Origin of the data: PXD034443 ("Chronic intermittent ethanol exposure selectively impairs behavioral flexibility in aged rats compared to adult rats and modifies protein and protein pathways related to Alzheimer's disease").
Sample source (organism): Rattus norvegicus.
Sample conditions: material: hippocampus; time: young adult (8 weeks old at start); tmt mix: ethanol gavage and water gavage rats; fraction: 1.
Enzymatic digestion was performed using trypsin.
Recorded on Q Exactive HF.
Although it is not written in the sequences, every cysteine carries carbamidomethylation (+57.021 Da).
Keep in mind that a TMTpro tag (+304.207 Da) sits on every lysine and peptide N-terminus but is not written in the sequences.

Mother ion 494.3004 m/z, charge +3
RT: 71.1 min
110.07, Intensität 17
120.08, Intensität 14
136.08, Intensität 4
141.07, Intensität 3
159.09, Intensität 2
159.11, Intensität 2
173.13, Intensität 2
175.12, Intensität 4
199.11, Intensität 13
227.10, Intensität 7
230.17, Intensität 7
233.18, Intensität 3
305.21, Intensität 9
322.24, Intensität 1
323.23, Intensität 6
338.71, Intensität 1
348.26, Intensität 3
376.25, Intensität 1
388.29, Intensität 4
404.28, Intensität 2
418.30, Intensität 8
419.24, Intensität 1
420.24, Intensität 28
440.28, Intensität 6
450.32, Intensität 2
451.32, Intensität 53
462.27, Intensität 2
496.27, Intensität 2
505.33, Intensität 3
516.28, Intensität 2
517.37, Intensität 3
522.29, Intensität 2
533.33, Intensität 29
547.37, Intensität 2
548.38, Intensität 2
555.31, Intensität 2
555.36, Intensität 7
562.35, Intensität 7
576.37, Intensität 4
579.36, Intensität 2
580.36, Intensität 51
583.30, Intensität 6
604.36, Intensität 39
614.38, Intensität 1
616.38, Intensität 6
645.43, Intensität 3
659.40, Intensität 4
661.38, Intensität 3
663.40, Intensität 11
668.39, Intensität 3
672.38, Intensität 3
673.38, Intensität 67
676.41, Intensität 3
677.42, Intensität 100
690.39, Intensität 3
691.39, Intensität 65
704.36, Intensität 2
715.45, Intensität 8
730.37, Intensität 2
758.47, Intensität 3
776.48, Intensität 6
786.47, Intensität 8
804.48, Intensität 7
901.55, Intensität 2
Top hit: DLASLPEK
Assignment confidence: 99%
Calculated monoisotopic mass: 1479.8794 Da | Intensity explained: 76% | Cleavages seen: 7 of 7 | Protein: FAT atypical cadherin 4 (Fat4, D3ZEH1) | Position in protein: 4950-4957 | Species: Rattus norvegicus | Neutral mass: 1479.879 Da | Order taken from the database: none
Fragment assignments: [(199.11, "int(PE-CO)"), (227.10, "int(PE)"), (305.21, "tag ion"), (420.24, "b1"), (451.32, "y1"), (505.33, "a2"), (533.33, "b2"), (562.35, "y2-H2O"), (576.37, "a3"), (580.36, "y2"), (604.36, "b3"), (659.40, "y3-H2O"), (663.40, "a4"), (673.38, "b4-H2O"), (677.42, "y3"), (691.39, "b4"), (776.48, "a5"), (786.47, "b5-H2O"), (804.48, "b5")]